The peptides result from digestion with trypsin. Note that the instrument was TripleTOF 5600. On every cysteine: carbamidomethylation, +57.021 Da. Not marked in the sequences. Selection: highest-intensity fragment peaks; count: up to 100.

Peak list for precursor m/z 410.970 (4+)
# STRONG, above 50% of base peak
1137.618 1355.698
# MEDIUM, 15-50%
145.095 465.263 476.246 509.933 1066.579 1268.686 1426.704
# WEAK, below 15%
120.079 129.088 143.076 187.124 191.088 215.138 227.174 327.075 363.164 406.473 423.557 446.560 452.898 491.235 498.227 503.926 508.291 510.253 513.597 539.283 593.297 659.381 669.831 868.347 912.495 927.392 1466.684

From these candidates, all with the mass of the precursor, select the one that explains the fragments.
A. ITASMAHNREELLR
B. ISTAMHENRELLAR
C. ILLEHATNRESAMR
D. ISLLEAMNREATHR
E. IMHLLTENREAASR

Which one? A, ITASMAHNREELLR. Count the b and y ions that match: 10 for A, 3 for B, 2 for C, 1 for D and 1 for E.

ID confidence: 99%
Fragment assignments: 659.381 -> y5 | 465.263 -> y7^2 | 1066.579 -> y8 | 1137.618 -> y9 | 423.557 -> y10^3 | 1355.698 -> y11 | 1426.704 -> y12 | 476.246 -> y12^3 | 509.933 -> y13^3 | 215.138 -> b2 | 912.495 -> y7-NH3 | 669.831 -> y11-NH3^2 | 406.473 -> p-H2O^4 | 227.174 -> internal LL